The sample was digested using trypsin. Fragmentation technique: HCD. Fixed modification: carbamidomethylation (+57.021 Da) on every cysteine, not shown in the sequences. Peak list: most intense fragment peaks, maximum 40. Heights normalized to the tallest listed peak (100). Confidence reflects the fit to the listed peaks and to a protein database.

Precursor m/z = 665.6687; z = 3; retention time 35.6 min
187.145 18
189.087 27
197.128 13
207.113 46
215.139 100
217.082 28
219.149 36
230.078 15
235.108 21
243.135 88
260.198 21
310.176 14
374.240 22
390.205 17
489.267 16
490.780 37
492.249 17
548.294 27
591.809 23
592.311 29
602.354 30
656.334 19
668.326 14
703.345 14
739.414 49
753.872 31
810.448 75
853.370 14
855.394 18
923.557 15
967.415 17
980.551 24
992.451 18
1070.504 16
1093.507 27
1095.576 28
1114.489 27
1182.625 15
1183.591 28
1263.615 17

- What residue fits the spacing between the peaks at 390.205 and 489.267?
  Gap: 99.062 | Match: valine (V) | Residue mass: 99.068

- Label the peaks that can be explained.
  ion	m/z
y2	310.176
y7	855.394
y8	992.451
y9	1093.507
y11	1263.615
y13++	703.345
y14++	753.872
b2	243.135
b3	390.205
b4	489.267
a2	215.139

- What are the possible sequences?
  LEFVTAAGITHGMDELYK, probability 99%

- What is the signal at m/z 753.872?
  m/z 753.872 is due to y14++, that is, the last 14 residues (TAAGITHGMDELYK), charge 2+.

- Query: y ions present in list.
  y2, y7, y8, y9, y11, y13 and y14.

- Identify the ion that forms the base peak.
  The peak at m/z 215.139 comes from a2, that is, the first 2 residues (LE), charge 1+, minus CO.